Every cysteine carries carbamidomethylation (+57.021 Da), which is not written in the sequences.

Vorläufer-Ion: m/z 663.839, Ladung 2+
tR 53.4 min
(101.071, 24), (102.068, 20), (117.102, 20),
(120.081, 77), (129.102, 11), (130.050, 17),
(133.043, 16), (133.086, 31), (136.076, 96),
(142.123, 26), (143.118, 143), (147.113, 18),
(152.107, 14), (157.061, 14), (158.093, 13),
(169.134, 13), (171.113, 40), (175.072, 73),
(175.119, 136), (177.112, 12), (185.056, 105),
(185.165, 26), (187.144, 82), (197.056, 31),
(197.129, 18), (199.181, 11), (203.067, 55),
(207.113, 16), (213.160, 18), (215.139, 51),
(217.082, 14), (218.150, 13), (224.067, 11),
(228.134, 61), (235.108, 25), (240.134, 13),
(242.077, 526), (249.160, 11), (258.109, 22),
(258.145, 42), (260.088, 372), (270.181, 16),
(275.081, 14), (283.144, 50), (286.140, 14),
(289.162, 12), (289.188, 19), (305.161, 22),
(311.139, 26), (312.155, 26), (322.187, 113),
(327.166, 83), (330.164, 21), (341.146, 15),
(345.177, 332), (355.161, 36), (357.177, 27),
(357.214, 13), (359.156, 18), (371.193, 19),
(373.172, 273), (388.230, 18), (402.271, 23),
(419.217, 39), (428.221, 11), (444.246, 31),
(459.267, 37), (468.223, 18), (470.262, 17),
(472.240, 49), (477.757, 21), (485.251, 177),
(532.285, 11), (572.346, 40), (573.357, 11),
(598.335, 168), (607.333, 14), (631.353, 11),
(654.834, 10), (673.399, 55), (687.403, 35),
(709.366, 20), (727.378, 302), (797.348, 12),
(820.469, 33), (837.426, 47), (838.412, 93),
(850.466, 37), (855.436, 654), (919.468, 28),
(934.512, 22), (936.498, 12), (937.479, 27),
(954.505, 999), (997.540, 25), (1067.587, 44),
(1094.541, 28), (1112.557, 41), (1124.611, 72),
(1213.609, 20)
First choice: DSGIVQELYFR (99%)
Modified residues: none
Theoretical neutral mass: 1325.6616 Da
Explained intensity: 82%
Bond coverage: 9 of 10
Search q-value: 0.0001
Protein: peptidylprolyl isomerase (slr0208, Q55780)
Residues: 128-138
Order not shown by the fragments: D1-S2
Matched peaks: 175.12 y1, 322.19 y2, 485.25 y3, 598.34 y4, 727.38 y5, 855.44 y6, 428.22 y6^2+, 954.51 y7, 477.76 y7^2+, 1067.59 y8, 1124.61 y9, 203.07 b2, 260.09 b3, 373.17 b4, 472.24 b5, 158.09 y1-NH3, 305.16 y2-NH3, 468.22 y3-NH3, 709.37 y5-H2O, 837.43 y6-H2O, 838.41 y6-NH3, 419.22 y6-H2O^2+, 936.50 y7-H2O, 937.48 y7-NH3, 185.06 b2-H2O, 242.08 b3-H2O, 355.16 b4-H2O, 175.07 a2, 345.18 a4, 444.25 a5, 654.83 p-H2O^2+, 143.12 int GI-CO, 171.11 int GI, 185.17 int IV-CO, 213.16 int IV, 228.13 int VQ, 240.13 int SGI-H2O, 258.11 int QE, 258.15 int SGI, 270.18 int GIV, 283.14 int YF-CO, 311.14 int YF, 357.18 int VQE, 357.21 int SGIV, 371.19 int QEL, 470.26 int IVQE, 101.07 Q immonium, 120.08 F immonium, 136.08 Y immonium

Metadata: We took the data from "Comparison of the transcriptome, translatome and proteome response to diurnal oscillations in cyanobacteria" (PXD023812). Sample: Synechocystis sp. PCC 6803 substr. GT-I. Sample conditions: strain: PCC 6803 substrain GT-I; material: cells; medium: BG-11; setting: turbidostat photobioreactor, artificial day-night light regime, 7% CO2. Proteins were proteolysed with trypsin. Fragmentation by HCD; spectra measured on Q Exactive HF.